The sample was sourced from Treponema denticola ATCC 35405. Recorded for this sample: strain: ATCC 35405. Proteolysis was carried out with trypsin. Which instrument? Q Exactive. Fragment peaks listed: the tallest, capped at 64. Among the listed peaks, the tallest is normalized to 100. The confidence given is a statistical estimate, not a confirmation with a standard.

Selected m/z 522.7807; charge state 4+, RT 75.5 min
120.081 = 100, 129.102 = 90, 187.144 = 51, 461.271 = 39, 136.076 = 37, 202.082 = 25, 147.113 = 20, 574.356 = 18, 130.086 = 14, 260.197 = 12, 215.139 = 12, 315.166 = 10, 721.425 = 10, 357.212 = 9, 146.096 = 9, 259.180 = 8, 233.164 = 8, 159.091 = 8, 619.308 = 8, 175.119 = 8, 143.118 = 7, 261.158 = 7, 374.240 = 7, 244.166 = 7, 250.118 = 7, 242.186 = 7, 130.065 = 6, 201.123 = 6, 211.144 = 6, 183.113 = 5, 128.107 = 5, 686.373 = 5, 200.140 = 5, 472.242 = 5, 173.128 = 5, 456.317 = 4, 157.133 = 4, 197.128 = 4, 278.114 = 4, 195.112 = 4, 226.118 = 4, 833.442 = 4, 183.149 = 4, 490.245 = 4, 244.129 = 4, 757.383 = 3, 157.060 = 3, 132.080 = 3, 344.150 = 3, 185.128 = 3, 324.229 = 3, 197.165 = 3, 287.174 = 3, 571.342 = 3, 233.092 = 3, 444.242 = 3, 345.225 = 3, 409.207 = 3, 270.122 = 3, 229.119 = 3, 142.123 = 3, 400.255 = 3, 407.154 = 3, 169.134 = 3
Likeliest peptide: TIKLDDFKNYEFLSNLK, probability 99%
Modified residues: none
Elemental formula: C97H150N22O29
Calculated mass: 2087.0939 Da
Explained intensity: 78%
Bonds covered: 11 of 16
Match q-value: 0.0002
Precursor neutral mass: 2087.094 Da
Order not fixed by the main ion series: T1-I2, K3-L4, K8-E11
Ions assigned:
120.081: imm(F)
129.102: y1-H2O
130.086: y1-NH3
136.076: imm(Y)
147.113: y1
173.128: internal-LS-CO
183.113: internal-LS-H2O
187.144: a2
197.128: b2-H2O
201.123: internal-LS
202.082: internal-SN
215.139: b2
229.119: internal-LD
233.164: internal-FL-CO
242.186: y2-H2O
250.118: internal-NY-CO
260.197: y2
261.158: internal-FL
278.114: internal-NY
315.166: internal-LSN
357.212: y3-NH3
374.240: y3
407.154: internal-NYE
444.242: y4-NH3
456.317: b4
461.271: y4
472.242: internal-KLDD
571.342: b5
574.356: y5
686.373: b6
721.425: y6
833.442: b7